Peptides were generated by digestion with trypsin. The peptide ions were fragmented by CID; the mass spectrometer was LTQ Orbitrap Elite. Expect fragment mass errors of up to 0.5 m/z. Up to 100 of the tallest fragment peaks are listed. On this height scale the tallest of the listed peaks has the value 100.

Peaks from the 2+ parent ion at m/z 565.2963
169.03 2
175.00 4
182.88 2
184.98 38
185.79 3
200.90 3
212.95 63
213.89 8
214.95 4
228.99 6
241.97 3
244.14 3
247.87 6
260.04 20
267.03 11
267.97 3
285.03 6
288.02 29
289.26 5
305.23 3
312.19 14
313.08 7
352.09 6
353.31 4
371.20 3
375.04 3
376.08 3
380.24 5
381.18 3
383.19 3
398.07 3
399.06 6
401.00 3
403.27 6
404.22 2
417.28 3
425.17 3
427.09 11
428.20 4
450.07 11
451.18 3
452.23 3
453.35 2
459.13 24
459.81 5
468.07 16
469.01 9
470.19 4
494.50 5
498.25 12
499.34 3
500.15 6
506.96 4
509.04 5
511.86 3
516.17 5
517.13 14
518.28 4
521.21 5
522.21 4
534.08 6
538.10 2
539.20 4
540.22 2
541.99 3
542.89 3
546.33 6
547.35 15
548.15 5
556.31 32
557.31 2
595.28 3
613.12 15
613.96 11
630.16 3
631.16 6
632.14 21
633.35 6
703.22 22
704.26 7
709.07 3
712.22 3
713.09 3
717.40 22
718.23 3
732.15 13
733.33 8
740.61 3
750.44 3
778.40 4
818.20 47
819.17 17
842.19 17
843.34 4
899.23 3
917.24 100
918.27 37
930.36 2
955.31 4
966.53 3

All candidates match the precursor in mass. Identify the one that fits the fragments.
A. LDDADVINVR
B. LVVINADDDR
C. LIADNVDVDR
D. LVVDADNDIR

The answer is D. The b and y ions that match come to 5 for A, 11 for B, 5 for C and 18 for D.

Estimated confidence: 99%
Peaks accounted for: [(175.00, "y1+"), (288.02, "y2+"), (517.13, "y4+"), (632.14, "y5+"), (703.22, "y6+"), (818.20, "y7+"), (917.24, "y8+"), (459.13, "y8++"), (212.95, "b2+"), (312.19, "b3+"), (427.09, "b4+"), (498.25, "b5+"), (613.12, "b6+"), (842.19, "b8+"), (955.31, "b9+"), (899.23, "y8-H2O+"), (450.07, "y8-H2O++"), (184.98, "a2+"), (556.31, "precursor-H2O++"), (428.20, "b4+ isotope"), (499.34, "b5+ isotope"), (518.28, "y4+ isotope"), (704.26, "y6+ isotope"), (819.17, "y7+ isotope"), (843.34, "b8+ isotope"), (918.27, "y8+ isotope")]